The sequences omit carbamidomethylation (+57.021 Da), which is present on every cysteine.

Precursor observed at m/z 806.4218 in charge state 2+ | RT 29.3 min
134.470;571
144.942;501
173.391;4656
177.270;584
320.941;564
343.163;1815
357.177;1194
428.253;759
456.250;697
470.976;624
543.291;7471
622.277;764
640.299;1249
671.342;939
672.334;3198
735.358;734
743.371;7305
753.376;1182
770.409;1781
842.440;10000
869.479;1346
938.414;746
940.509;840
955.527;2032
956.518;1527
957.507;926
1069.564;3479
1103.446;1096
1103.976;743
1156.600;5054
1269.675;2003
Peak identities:
y5: 543.291
y6: 672.334
y7: 743.371
y8: 842.440
y9: 955.527
y11: 1156.600
y12: 1269.675
b4: 343.163
b5: 456.250
b8: 770.409
b9: 869.479
b10: 940.509
b11: 1069.564
b7-NH3: 640.299
b8-NH3: 753.376
a5: 428.253
int(GGEL): 357.177
Proposed peptide: VGGELSNIVAEPSPSR [0.90]
Modified residues: none; Formula: C68H114N20O25; Calculated monoisotopic mass: 1610.8264 Da; Intensity explained: 77%; Bond coverage: 7 of 15; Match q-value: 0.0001; Protein match: ER-bound oxygenase mpaB/mpaB'/Rubber oxygenase catalytic domain-containing protein (FEAC_25090, A0A0D8FU16); Organism: Ferrimicrobium acidiphilum; Neutral mass: 1610.829 Da

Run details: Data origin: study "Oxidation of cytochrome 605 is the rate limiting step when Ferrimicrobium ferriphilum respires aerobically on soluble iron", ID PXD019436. Source organism: Ferrimicrobium acidiphilum DSM 19497. Experimental condition: run type: fraction series; strain: DSM 19497; material: cells; fraction: basic reverse phase fraction 08. The protease here was trypsin. For these measurements the instrument was Orbitrap Fusion and fragmentation was done by HCD.